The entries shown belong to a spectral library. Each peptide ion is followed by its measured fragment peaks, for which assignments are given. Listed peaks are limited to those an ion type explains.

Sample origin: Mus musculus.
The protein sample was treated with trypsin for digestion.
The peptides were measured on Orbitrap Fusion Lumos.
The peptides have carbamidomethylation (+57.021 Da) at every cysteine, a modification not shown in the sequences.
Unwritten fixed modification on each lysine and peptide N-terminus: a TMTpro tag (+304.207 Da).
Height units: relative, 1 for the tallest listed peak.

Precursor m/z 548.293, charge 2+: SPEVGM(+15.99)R
mass=112.087, height=0.061 [imm. R-17]
mass=157.108, height=0.031 [y1-18]
mass=158.092, height=0.187 [y1-17]
mass=175.119, height=0.410 [y1]
mass=305.214, height=0.438 [tag ion]
mass=315.177, height=0.054 [y3-64]
mass=364.251, height=0.113 [a1]
mass=392.246, height=0.405 [b1]
mass=414.245, height=0.359 [y4-64]
mass=461.303, height=0.056 [a2]
mass=478.243, height=0.042 [y4]
mass=516.293, height=1.000 [parent-64^2]
mass=590.346, height=0.115 [a3]
mass=618.341, height=0.403 [b3]
mass=640.340, height=0.239 [y6-64]
mass=689.414, height=0.122 [a4]
mass=717.409, height=0.113 [b4]
mass=774.430, height=0.140 [b5]
Estimated confidence: secure

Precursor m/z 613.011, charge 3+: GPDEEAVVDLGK
mass=305.214, height=0.172 [tag ion]
mass=362.235, height=0.115 [b1]
mass=451.319, height=0.565 [y1]
mass=508.341, height=0.765 [y2]
mass=574.315, height=0.328 [b3]
mass=621.425, height=0.214 [y3]
mass=703.357, height=0.654 [b4]
mass=736.451, height=0.321 [y4]
mass=804.404, height=0.049 [a5]
mass=832.399, height=0.877 [b5]
mass=835.520, height=0.125 [y5]
mass=875.441, height=0.085 [a6]
mass=903.436, height=1.000 [b6]
mass=1002.505, height=0.186 [b7]
mass=1216.598, height=0.076 [b9]
Estimated confidence: secure

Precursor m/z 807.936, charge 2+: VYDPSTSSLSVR
mass=136.075, height=0.036 [imm. Y]
mass=158.092, height=0.027 [y1-17]
mass=159.112, height=0.019 [internal-SV-28]
mass=167.081, height=0.011 [internal-PS-18]
mass=175.119, height=0.123 [y1]
mass=185.092, height=0.018 [internal-PS]
mass=187.107, height=0.016 [internal-SV]
mass=257.160, height=0.014 [y2-17]
mass=268.129, height=0.020 [internal-PST-18]
mass=274.187, height=0.016 [y2]
mass=286.139, height=0.011 [internal-PST]
mass=305.214, height=0.076 [tag ion]
mass=344.193, height=0.014 [y3-17]
mass=361.219, height=0.018 [y3]
mass=376.287, height=0.068 [a1]
mass=404.282, height=0.094 [b1]
mass=460.203, height=0.015 [internal-PSTSS]
mass=474.303, height=0.012 [y4]
mass=561.335, height=0.013 [y5]
mass=567.346, height=0.026 [b2]
mass=573.287, height=0.010 [internal-PSTSSL]
mass=648.367, height=0.018 [y6]
mass=682.372, height=0.177 [b3]
mass=749.414, height=0.017 [y7]
mass=836.447, height=0.012 [y8]
mass=866.456, height=0.015 [b5]
mass=915.488, height=0.104 [y9-18]
mass=916.474, height=0.033 [y9-17]
mass=933.498, height=1.000 [y9]
mass=1031.498, height=0.012 [y10-17]
mass=1048.525, height=0.017 [y10]
mass=1211.588, height=0.026 [y11]
Estimated confidence: secure